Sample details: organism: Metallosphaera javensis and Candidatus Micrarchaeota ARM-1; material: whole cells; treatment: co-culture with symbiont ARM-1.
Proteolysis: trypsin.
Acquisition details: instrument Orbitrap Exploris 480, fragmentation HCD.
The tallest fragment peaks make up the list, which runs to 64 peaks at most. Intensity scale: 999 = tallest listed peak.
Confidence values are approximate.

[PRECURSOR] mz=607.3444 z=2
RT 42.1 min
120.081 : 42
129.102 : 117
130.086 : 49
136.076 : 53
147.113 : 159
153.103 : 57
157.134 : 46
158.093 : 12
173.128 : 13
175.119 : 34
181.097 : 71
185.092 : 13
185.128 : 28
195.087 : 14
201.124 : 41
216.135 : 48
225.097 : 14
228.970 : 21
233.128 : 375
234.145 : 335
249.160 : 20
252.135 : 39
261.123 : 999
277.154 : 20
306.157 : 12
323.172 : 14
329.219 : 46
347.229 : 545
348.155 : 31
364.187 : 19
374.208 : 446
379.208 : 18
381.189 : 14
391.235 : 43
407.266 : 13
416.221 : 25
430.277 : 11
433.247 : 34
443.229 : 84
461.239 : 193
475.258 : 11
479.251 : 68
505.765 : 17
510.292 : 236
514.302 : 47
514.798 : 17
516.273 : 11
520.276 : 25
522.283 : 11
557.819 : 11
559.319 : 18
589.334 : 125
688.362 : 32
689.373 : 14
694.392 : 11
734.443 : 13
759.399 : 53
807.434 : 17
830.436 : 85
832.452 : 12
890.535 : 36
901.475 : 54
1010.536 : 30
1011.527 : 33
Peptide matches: {"VSHGVVIDFIK": "highly likely"}
Modified residues: none; Chemical formula: C57H92N14O15; Mass error: -10.2 ppm; Backbone bonds with an ion: 8 of 10; Neutral mass: 1212.674 Da
Assignments:
  147.11 y1 +K
  407.27 y3 +FI
  522.28 y4 +D
  734.44 y6 +VI
  890.54 y8 +GV
  514.30 y9(2+) +H
  557.82 y10(2+) +S
  381.19 b4
  807.43 b8
  129.10 y1-H2O
  130.09 y1-NH3
  306.16 b3-H2O
  120.08 imm. F